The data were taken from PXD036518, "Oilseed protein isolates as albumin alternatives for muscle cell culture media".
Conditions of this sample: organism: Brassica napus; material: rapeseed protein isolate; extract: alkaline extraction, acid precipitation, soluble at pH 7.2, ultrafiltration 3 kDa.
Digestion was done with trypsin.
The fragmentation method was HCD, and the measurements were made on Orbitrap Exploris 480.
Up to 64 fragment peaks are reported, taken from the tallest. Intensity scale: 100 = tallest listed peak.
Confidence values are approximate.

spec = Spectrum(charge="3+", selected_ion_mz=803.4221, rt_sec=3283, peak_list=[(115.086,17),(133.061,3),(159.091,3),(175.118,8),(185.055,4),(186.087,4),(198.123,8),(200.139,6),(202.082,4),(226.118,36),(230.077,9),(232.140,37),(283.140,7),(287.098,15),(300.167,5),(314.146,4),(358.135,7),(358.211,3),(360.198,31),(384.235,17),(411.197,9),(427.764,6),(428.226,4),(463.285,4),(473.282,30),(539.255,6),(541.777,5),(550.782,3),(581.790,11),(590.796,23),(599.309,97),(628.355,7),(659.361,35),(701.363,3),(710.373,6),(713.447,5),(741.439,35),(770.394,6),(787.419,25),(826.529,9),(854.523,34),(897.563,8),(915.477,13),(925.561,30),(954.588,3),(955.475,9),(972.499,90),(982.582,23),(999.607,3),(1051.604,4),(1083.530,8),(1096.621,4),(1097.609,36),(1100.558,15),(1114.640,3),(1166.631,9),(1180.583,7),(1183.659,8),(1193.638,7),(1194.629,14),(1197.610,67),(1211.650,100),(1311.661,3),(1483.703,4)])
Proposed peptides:
1. NLRPFLLAGN[+0.9840]NPQGQQWLQGR | low
2. NLRPFLIAGN[+0.9840]NPQGQQWLQGR | low
3. NLRPFLLAGNN[+0.9840]PQGQQWLQGR | very low
Precursor neutral mass: 2407.244 Da
Fragment annotation (first sequence):
159.091: imm W
175.118: y1
186.087: QG internal
198.123: PQ-CO internal
200.139: a2
202.082: N[+0.9840]N-CO internal
226.118: PQ internal
230.077: N[+0.9840]N internal
232.140: y2
283.140: PQG internal
287.098: GN[+0.9840]N internal
300.167: WL internal
314.146: QGQ internal
358.135: AGN[+0.9840]N internal
358.211: PFL internal
360.198: y3
384.235: b3
411.197: PQGQ internal
427.764: b7++
428.226: QWL internal
463.285: b8++
473.282: y4
539.255: PQGQQ internal
550.782: y9++
590.796: y10-NH3++
599.309: y10++
628.355: b5
659.361: y5
710.373: b13-NH3++
713.447: a6
741.439: b6
770.394: y6-NH3
787.419: y6
826.529: a7
854.523: b7
897.563: a8
915.477: y7
925.561: b8
954.588: a9
955.475: y8-NH3
972.499: y8
982.582: b9
1083.530: y9-NH3
1097.609: b10
1100.558: y9
1180.583: y10-NH3
1183.659: a11
1193.638: b11-H2O
1194.629: b11-NH3
1197.610: y10
1211.650: b11
1311.661: y11
1483.703: y13